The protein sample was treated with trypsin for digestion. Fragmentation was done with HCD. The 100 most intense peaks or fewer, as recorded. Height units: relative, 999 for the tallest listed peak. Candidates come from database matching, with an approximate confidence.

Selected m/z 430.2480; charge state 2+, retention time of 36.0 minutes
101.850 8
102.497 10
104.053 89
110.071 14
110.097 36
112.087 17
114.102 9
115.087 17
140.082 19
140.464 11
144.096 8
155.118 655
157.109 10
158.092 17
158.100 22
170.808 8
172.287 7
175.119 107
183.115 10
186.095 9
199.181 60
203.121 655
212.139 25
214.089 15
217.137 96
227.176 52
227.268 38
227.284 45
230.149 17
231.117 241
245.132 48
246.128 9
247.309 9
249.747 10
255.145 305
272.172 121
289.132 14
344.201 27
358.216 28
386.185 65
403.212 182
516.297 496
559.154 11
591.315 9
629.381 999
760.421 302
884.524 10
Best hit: VMLLMPR
Match probability: 99%
Could also be: none close
PTMs: none
Calculated mass: 858.4820 Da
Error: -0.6 ppm
Share of listed intensity explained: 79%
Bond coverage: 6 of 6
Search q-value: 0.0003
Residues whose order the peaks leave open: none
Ion assignments: y1+ (175.12), y2+ (272.17), y3+ (403.21), y4+ (516.30), y5+ (629.38), y6+ (760.42), b2+ (231.12), b3+ (344.20), y1-H2O+ (157.11), y1-NH3+ (158.09), y2-NH3+ (255.15), y3-NH3+ (386.19), a2+ (203.12), int LL-CO (199.18), int ML-CO (217.14), int LL (227.18), int ML (245.13), int MLL (358.22), immonium M (104.05), immonium R-NH3 (112.09)